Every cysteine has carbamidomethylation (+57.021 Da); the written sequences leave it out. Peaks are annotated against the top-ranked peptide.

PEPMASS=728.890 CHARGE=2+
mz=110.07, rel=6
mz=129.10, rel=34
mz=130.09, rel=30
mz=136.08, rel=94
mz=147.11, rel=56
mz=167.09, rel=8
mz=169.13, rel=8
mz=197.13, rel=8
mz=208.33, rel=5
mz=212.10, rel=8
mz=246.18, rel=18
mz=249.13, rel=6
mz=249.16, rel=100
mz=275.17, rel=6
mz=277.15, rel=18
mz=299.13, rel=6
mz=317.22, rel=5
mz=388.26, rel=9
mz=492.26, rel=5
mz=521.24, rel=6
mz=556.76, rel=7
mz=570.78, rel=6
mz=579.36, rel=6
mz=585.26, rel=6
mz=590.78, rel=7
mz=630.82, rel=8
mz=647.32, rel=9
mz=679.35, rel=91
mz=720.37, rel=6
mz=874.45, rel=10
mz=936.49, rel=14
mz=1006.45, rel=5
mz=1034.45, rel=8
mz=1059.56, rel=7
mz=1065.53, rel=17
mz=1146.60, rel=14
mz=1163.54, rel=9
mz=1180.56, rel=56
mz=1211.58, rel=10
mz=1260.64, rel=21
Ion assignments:
679.35: y13^2+
147.11: y1
129.10: y1-H2O
130.09: y1-NH3
1260.64: y12
246.18: y2
1146.60: y11
874.45: y8
1211.58: b12
388.26: y4
647.32: b13-NH3^2+
630.82: y12^2+
212.10: internal-PN
169.13: a2
197.13: b2
1059.56: y10
570.78: b11^2+
299.13: internal-PNS
720.37: p-NH3^2+
317.22: y3
Proposed peptide: VPNSGKDEIEAAVK
Probability correct: 90%
PTMs: none; Chemical formula: C62H105N17O23; Matched intensity: 48%; Bonds covered: 9 of 13; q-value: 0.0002; Organism: Homo sapiens
Likely interfering peptide: YIDENQDRYIK (2+), giving b2 277.15, y4 579.36, y7 936.49, b8 1034.45, y8 1065.53

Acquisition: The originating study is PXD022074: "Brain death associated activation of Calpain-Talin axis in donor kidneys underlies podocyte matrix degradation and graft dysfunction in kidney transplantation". The sample originates from Homo sapiens. Conditions of this sample: run type: fraction series; material: kidney cortex biopsy, pooled; fraction: gel slice 13. The digesting enzyme was trypsin. The instrument used was Q Exactive HF.